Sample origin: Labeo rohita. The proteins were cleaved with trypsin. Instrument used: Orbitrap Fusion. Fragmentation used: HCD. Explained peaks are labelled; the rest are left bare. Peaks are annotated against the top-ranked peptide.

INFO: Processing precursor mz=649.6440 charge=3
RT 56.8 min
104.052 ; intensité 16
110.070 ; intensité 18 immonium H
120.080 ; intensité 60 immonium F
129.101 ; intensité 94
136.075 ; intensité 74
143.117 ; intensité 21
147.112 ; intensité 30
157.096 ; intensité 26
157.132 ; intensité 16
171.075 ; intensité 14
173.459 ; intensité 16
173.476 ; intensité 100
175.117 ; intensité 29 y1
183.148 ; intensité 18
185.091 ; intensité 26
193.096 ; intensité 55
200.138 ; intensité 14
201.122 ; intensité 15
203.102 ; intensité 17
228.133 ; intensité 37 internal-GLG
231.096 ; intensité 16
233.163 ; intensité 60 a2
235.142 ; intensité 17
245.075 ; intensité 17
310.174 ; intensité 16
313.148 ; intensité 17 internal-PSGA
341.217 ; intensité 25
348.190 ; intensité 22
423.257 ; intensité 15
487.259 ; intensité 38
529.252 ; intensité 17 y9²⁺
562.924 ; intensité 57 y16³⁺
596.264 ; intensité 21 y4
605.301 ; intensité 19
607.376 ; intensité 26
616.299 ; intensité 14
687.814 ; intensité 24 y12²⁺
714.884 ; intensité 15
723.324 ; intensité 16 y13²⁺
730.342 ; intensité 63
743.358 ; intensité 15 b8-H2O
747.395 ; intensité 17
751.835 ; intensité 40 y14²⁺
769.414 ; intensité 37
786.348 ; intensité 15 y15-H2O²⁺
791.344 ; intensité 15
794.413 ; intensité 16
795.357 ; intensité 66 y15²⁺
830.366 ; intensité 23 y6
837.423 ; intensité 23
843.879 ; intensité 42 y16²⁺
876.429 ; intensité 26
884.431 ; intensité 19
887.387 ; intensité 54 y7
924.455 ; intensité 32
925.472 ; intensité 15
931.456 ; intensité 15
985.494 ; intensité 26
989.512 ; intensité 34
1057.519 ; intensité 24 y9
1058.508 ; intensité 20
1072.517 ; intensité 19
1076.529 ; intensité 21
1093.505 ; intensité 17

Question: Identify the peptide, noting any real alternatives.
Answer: {"IFPSGASTEGLGPHNFC(cam)R": 0.99}